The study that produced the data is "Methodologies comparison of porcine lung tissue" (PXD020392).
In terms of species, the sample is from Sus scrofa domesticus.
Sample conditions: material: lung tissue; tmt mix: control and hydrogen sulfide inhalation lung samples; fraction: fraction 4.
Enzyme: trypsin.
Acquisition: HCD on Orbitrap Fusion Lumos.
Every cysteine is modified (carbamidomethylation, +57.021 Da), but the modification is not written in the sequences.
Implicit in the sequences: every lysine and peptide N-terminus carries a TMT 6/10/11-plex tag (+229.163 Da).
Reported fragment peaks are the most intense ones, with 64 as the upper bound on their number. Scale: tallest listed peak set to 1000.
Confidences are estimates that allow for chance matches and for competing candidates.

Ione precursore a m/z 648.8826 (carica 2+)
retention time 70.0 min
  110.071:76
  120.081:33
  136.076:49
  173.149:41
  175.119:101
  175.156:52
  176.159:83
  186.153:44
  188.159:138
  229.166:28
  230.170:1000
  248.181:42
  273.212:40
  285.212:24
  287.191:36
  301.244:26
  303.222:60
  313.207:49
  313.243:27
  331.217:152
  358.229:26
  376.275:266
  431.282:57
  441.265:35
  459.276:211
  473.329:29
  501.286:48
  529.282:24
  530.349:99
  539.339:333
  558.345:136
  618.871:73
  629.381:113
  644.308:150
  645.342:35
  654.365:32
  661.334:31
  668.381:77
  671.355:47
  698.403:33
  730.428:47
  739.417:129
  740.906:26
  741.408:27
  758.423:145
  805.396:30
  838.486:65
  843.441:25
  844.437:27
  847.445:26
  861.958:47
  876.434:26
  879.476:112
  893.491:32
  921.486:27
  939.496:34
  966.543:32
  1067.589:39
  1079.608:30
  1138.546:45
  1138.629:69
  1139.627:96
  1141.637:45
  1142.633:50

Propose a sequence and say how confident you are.
TQVAEYK (99%)

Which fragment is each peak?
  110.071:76 [unassigned]
  120.081:33 [unassigned]
  136.076:49 [imm. Y]
  173.149:41 [unassigned]
  175.119:101 [unassigned]
  175.156:52 [unassigned]
  176.159:83 [unassigned]
  186.153:44 [unassigned]
  188.159:138 [unassigned]
  229.166:28 [unassigned]
  230.170:1000 [whole tag]
  248.181:42 [unassigned]
  273.212:40 [unassigned]
  285.212:24 [unassigned]
  287.191:36 [unassigned]
  301.244:26 [unassigned]
  303.222:60 [a1+]
  313.207:49 [unassigned]
  313.243:27 [unassigned]
  331.217:152 [b1+]
  358.229:26 [unassigned]
  376.275:266 [y1+]
  431.282:57 [a2+]
  441.265:35 [b2-H2O+]
  459.276:211 [b2+]
  473.329:29 [unassigned]
  501.286:48 [unassigned]
  529.282:24 [unassigned]
  530.349:99 [a3+]
  539.339:333 [y2+]
  558.345:136 [b3+]
  618.871:73 [unassigned]
  629.381:113 [b4+]
  644.308:150 [unassigned]
  645.342:35 [unassigned]
  654.365:32 [unassigned]
  661.334:31 [unassigned]
  668.381:77 [y3+]
  671.355:47 [unassigned]
  698.403:33 [unassigned]
  730.428:47 [a5+]
  739.417:129 [y4+]
  740.906:26 [unassigned]
  741.408:27 [unassigned]
  758.423:145 [b5+]
  805.396:30 [unassigned]
  838.486:65 [y5+]
  843.441:25 [unassigned]
  844.437:27 [unassigned]
  847.445:26 [unassigned]
  861.958:47 [unassigned]
  876.434:26 [unassigned]
  879.476:112 [unassigned]
  893.491:32 [a6+]
  921.486:27 [b6+]
  939.496:34 [unassigned]
  966.543:32 [y6+]
  1067.589:39 [unassigned]
  1079.608:30 [unassigned]
  1138.546:45 [unassigned]
  1138.629:69 [unassigned]
  1139.627:96 [unassigned]
  1141.637:45 [unassigned]
  1142.633:50 [unassigned]

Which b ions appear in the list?
b1, b2, b3, b4, b5 and b6.

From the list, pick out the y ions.
y1, y2, y3, y4, y5 and y6.